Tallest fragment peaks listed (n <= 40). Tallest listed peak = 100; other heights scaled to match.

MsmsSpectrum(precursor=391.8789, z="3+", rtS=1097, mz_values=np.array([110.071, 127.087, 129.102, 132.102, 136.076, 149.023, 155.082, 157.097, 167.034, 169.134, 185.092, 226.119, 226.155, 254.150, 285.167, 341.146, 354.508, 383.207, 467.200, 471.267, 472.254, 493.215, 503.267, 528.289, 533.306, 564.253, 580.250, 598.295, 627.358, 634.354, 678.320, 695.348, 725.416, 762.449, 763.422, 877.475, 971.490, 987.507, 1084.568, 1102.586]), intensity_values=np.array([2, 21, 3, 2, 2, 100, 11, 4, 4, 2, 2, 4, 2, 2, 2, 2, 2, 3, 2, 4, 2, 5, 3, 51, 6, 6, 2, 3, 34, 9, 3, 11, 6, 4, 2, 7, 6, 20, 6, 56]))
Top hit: APQDKTSRSAL
Chance of being right: 99%
PTMs: none
Elemental formula: C48H84N16O18
Monoisotopic mass: 1172.6149 Da
Precursor error: -0.1 ppm
Explained intensity: 24%
Bonds covered: 8 of 10
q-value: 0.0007
From protein: Ankyrin repeat and SAM domain-containing protein 6 (ANKS6, Q68DC2)
Position in protein: 502-512
Species: Homo sapiens
Measured neutral mass: 1172.615 Da
Order taken from the database: S7-S9
Peak labels: y10 1102.59, y6 634.35, y8 877.48, y10-H2O 1084.57, b9 971.49, y5 533.31, y7 762.45, y9++ 503.27, y1 132.10, internal PQD 341.15
Probable second peptide in the scan: GPVGARGPA [z=2] - b2 155.08, b3 254.15, y5 471.27, y6 528.29, y7 627.36

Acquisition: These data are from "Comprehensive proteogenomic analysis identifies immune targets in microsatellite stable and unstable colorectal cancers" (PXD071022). Source species: Homo sapiens. Experimental condition: material: primary tumor tissue (colon); clinical group: colorectal adenocarcinoma; extract: HLA class I peptides (W6/32 immunoprecipitation). No protease was used to prepare these peptides. The instrument was Orbitrap Ascend.